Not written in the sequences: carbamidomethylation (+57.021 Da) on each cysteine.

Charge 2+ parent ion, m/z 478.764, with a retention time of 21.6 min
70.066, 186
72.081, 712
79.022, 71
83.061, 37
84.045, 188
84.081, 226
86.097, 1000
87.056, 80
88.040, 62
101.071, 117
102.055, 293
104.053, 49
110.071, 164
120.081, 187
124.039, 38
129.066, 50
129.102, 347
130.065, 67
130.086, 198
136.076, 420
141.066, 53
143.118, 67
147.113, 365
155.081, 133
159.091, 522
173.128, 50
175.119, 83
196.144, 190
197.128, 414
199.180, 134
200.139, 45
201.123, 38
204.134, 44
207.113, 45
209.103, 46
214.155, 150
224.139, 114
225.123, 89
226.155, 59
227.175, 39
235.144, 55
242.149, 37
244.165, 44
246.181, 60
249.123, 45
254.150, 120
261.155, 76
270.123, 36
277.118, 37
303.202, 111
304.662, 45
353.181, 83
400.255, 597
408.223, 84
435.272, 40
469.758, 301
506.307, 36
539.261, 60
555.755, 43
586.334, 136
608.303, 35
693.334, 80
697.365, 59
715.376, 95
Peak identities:
y1 +K 147.113
y2 +V 246.181
y3 +G 303.202
y4 +P 400.255
y5 +W 586.334
y6 +E 715.376
b2 +QI 242.149
y1-H2O 129.102
y1-NH3 130.086
y6-H2O 697.365
b2-H2O 224.139
b2-NH3 225.123
b3-H2O 353.181
b4-H2O 539.261
b6-H2O 693.334
a1 101.071
a2 214.155
prec-H2O^2 469.758
PG internal 155.081
PGV internal 254.150
immonium P 70.066
immonium V 72.081
immonium E-H2O 84.045
immonium K-NH3 84.081
immonium L/I 86.097
immonium E 102.055
immonium W 159.091
Proposed peptide: QIEWPGVK
Estimated probability: 99%
Competing matches: none in contention
Modifications: none
Share of listed intensity explained: 67%
Cleavages seen: 6 of 7
Protein: Sugar ABC transporter substrate-binding protein (Cst_c08340, L7VQI8)
Location: 278-285
Protein's organism: Thermoclostridium stercorarium
Measured neutral mass: 955.513 Da
Order not fixed by the main ion series: Q1-I2

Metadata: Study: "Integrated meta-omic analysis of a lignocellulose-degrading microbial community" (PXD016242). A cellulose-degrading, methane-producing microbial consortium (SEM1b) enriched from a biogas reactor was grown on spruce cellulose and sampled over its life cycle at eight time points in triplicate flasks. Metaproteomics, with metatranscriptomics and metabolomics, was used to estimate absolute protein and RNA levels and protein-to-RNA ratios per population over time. Digestion enzyme: trypsin. Instrument: Q Exactive (fragmentation by HCD).